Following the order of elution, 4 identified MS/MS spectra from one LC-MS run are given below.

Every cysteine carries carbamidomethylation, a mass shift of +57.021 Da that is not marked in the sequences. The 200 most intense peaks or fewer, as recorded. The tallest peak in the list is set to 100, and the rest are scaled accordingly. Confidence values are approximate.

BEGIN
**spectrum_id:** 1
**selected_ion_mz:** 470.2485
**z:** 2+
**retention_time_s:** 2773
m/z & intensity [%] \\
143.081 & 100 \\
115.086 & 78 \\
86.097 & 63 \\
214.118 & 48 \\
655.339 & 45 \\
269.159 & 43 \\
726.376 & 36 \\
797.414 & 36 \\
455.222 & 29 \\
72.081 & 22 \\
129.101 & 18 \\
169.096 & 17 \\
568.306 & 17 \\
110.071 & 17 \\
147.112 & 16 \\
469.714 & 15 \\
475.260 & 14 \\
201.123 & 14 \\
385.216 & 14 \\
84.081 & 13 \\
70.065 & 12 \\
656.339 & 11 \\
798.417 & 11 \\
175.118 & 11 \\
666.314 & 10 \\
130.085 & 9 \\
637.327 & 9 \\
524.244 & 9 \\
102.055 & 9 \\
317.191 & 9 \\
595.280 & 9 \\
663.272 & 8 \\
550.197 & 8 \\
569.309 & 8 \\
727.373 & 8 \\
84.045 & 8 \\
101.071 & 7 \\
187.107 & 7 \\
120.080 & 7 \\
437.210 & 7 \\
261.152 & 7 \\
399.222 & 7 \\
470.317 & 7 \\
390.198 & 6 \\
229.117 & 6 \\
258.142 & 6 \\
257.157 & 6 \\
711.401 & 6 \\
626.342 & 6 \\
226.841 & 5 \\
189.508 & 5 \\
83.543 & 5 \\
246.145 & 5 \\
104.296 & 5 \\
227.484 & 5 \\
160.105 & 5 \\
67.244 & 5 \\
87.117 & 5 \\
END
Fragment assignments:
- 84.045: immonium E-H2O
- 86.097: immonium L/I
- 102.055: immonium E
- 110.071: immonium H
- 115.086: a2
- 143.081: b2
- 201.123: internal SL
- 214.118: b3
- 258.142: internal SLG
- 269.159: y2
- 437.210: y4-H2O
- 455.222: y4
- 568.306: y5
- 569.309: y5 13C
- 637.327: y6-H2O
- 655.339: y6
- 656.339: y6 13C
- 726.376: y7
- 727.373: y7 13C
- 797.414: y8
- 798.417: y8 13C
Putative IDs:
#1 AAAASLGEHI (confidence 99%)

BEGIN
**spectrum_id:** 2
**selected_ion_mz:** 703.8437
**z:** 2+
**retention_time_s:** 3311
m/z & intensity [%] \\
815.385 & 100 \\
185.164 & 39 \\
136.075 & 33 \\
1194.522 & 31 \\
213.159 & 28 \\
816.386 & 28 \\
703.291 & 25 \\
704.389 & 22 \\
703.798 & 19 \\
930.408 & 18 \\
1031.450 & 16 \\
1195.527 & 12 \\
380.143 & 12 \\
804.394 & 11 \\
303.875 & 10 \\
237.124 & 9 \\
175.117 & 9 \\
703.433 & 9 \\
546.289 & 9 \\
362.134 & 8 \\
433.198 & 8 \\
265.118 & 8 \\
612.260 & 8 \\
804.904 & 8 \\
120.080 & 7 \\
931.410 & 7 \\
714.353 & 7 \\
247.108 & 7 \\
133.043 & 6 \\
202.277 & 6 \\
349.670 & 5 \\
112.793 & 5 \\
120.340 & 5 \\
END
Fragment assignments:
- 136.075: immonium Y
- 185.164: a2
- 213.159: b2
- 237.124: internal YT-CO
- 247.108: internal YT-H2O
- 265.118: internal YT
- 362.134: internal YTD-H2O
- 380.143: internal YTD
- 433.198: y4
- 546.289: y5
- 612.260: internal PGDIND
- 815.385: y8
- 816.386: y8 13C
- 930.408: y9
- 931.410: y9 13C
- 1031.450: y10
- 1194.522: y11
- 1195.527: y11 13C
Putative IDs:
#1 LVYTDPGDINDGK (confidence 99%)

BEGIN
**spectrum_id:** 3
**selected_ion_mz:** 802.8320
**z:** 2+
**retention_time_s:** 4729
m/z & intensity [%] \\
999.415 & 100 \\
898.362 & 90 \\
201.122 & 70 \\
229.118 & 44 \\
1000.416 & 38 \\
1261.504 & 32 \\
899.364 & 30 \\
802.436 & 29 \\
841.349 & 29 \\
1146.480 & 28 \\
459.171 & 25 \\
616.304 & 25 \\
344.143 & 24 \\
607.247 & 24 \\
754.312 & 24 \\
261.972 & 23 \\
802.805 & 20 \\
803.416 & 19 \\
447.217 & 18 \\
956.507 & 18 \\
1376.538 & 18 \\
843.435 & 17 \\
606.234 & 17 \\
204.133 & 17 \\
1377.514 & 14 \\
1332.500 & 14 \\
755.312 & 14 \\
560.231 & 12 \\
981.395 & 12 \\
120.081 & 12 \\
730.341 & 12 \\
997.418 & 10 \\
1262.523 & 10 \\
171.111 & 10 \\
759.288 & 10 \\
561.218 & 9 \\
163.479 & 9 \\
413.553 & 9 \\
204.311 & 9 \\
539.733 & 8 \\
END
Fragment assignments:
- 120.081: immonium F
- 201.122: a2
- 204.133: y2
- 229.118: b2
- 344.143: b3
- 447.217: y4
- 459.171: b4
- 606.234: b5
- 607.247: y5
- 754.312: y6
- 755.312: y6 13C
- 841.349: y7
- 898.362: y8
- 899.364: y8 13C
- 981.395: y9-H2O
- 999.415: y9
- 1000.416: y9 13C
- 1146.480: y10
- 1261.504: y11
- 1376.538: y12
Putative IDs:
#1 DLDDFTGSFCDQGK (confidence 99%)

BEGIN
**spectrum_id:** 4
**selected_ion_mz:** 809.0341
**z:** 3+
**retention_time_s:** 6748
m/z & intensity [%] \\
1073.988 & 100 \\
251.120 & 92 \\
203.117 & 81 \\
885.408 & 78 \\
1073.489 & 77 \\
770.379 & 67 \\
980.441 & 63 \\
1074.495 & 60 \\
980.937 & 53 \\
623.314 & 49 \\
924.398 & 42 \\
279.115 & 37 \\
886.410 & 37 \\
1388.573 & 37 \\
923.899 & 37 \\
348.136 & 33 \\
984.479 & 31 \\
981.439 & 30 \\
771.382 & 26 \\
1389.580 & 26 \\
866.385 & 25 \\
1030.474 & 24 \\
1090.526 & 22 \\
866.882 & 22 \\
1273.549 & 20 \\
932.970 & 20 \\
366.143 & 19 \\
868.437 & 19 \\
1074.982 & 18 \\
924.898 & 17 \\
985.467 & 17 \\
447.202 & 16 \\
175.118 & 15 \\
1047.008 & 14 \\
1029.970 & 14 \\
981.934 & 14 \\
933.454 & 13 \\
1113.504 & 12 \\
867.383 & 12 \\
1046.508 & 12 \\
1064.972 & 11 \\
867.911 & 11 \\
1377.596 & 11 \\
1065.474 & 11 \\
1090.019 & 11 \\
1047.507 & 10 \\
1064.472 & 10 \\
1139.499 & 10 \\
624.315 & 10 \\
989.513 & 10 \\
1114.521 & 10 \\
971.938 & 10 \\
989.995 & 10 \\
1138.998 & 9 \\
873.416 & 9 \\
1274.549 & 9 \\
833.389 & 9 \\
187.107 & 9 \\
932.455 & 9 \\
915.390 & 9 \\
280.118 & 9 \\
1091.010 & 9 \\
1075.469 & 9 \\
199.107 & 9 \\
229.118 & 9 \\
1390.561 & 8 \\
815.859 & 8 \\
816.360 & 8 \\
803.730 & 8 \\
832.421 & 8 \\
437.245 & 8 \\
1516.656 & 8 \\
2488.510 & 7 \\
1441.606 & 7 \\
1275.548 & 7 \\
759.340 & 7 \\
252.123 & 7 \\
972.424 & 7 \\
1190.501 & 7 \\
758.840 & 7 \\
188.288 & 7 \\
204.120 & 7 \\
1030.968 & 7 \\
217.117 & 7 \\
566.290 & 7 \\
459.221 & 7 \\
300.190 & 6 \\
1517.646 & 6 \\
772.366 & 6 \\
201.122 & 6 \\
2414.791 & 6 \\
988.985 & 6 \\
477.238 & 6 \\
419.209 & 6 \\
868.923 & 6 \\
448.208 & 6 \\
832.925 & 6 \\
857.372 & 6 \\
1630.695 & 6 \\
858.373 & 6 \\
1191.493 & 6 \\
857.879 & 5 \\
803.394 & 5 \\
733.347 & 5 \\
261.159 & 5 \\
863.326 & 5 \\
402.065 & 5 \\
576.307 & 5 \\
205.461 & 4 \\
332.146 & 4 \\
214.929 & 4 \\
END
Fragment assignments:
- 175.118: y1
- 187.107: internal SV
- 201.122: internal LD-CO
- 229.118: internal LD
- 251.120: a2
- 252.123: a2 13C
- 279.115: b2
- 280.118: b2 13C
- 300.190: internal SVL
- 348.136: b3-H2O
- 366.143: b3
- 437.245: y3
- 447.202: b4-H2O
- 448.208: b4-H2O 13C
- 459.221: internal DTNK
- 566.290: y4
- 623.314: y5
- 624.315: y5 13C
- 758.840: y12^2
- 759.340: y12^2 13C
- 770.379: y6
- 771.382: y6 13C
- 815.859: y13^2
- 816.360: y13^2 13C
- 857.372: y14-H2O^2
- 857.879: y14-H2O^2 13C
- 858.373: y14-H2O^2 13C2
- 866.385: y14^2
- 866.882: y14^2 13C
- 867.383: y14^2 13C2
- 885.408: y7
- 886.410: y7 13C
- 915.390: y15-NH3^2
- 923.899: y15^2
- 924.398: y15^2 13C
- 924.898: y15^2 13C2
- 971.938: y16-NH3^2
- 980.441: y16^2
- 980.937: y16^2 13C
- 981.439: y16^2 13C2
- 981.934: y16^2 13C3
- 984.479: y8
- 1029.970: y17^2
- 1030.474: y17^2 13C
- 1030.968: y17^2 13C2
- 1064.472: y18-H2O^2
- 1064.972: y18-H2O^2 13C
- 1065.474: y18-H2O^2 13C2
- 1073.489: y18^2
- 1073.988: y18^2 13C
- 1074.495: y18^2 13C2
- 1113.504: y9
- 1138.998: y19^2
- 1139.499: y19^2 13C
- 1273.549: y10
- 1274.549: y10 13C
- 1275.548: y10 13C2
- 1388.573: y11
- 1389.580: y11 13C
- 1516.656: y12
- 1630.695: y13
Putative IDs:
#1 FMSVLDTNKDCEVDFGEYVR isolated at M+1 (confidence 99%)

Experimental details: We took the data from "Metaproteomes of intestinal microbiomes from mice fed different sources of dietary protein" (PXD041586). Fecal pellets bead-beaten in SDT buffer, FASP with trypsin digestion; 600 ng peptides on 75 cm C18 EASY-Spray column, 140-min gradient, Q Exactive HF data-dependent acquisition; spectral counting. Experimental condition: strain: C57BL/6J; material: feces; treatment: 20% casein protein diet. The peptides result from digestion with trypsin. Note that the data were acquired on Q Exactive HF with HCD fragmentation.